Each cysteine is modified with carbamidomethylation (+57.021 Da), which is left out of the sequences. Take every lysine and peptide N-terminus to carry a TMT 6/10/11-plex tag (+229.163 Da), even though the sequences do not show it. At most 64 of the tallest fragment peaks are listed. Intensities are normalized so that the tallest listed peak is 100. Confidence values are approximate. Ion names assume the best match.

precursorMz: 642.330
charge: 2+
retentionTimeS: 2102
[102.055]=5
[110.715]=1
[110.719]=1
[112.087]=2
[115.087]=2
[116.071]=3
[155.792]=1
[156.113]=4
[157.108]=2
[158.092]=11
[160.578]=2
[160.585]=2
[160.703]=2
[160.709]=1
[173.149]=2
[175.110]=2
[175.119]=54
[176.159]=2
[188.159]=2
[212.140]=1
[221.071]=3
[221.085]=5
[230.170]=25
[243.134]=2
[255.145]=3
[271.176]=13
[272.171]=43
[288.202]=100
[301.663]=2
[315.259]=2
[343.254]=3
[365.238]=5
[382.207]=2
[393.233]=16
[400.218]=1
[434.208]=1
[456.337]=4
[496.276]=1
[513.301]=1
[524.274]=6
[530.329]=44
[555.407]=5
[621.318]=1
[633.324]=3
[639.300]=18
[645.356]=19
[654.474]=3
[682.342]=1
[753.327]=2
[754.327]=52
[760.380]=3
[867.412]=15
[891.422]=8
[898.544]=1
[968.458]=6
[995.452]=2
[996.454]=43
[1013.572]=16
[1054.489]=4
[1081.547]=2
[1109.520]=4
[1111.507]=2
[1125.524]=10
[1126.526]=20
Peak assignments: {"y2": 288.202, "y1": 175.119, "b4": 754.327, "y4": 530.329, "b6": 996.454, "whole tag": 230.170, "y5": 645.356, "b3": 639.300, "b1": 393.233, "b5": 867.412, "y2-NH3": 271.176, "y1-NH3": 158.092, "y7": 891.422, "a6": 968.458, "b2": 524.274, "a1": 365.238, "Imm-E": 102.055, "p-H2O²⁺": 633.324, "y6": 760.380, "Imm-R-NH3": 112.087, "y1-H2O": 157.108, "LE internal": 243.134, "y3-NH3": 400.218, "a2": 496.276, "y4-NH3": 513.301}
Best hit: YMDDLEIR
Confidence: 0.99
Modified residues: only the fixed ones
Cleavages seen: 7 of 7
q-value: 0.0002
Protein: Polyhydroxyalkanoate synthesis regulator phasin (DQK91_09500, A0A6P1ZJK4)
Location: 55-62
Observed mass: 1282.645 Da

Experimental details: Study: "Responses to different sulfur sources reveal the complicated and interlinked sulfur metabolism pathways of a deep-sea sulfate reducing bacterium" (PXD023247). The analysed material came from Oceanidesulfovibrio marinus. Recorded for this sample: run type: fraction series; strain: CS1; material: cells. Digest: trypsin. Mass spectrometer: Q Exactive Plus. Fragmentation method: HCD.